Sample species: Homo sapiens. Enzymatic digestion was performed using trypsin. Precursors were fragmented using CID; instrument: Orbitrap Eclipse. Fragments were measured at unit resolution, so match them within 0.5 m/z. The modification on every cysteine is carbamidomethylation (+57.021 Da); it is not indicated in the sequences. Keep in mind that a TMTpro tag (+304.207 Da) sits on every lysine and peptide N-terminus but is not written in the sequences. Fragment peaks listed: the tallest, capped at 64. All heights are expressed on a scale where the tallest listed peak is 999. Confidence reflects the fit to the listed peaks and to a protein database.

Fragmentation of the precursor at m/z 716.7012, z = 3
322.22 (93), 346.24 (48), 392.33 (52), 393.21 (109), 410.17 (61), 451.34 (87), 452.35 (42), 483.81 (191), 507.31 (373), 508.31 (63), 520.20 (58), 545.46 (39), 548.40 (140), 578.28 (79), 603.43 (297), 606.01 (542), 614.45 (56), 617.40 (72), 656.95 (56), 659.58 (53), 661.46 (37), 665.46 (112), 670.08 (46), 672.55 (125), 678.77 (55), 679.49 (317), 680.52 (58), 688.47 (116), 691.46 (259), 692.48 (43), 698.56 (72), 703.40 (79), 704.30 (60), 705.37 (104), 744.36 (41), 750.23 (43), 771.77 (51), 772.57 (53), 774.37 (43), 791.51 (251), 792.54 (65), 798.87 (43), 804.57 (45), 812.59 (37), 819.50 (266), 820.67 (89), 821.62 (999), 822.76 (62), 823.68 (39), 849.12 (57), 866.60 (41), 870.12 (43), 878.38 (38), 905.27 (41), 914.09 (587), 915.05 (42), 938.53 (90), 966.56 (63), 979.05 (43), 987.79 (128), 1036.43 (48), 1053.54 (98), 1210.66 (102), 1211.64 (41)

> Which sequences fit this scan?
CLIQFEDFANVNAFR
ID confidence: firm, 99%

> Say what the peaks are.
b11++ = 821.62 | b13++ = 914.09 | b7++ = 606.01 | y4 = 507.31 | b8++ = 679.49 | b4 = 819.50 | b3 = 691.46 | y7 or a4 = 791.51 | b5++ = 483.81 | b6++ = 548.40 | b14++ = 987.79 | y11++ = 665.46 | y3 = 393.21 | b7 = 1210.66 | y9 = 1053.54 | y2 = 322.22 | y8 = 938.53 | b4 iso1 = 820.67 | y6-NH3 = 703.40 | b2 = 578.28 | b5 = 966.56 | y4 iso1 = 508.31 | b3 iso1 = 692.48 | y7-NH3 = 774.37 | b7 iso1 = 1211.64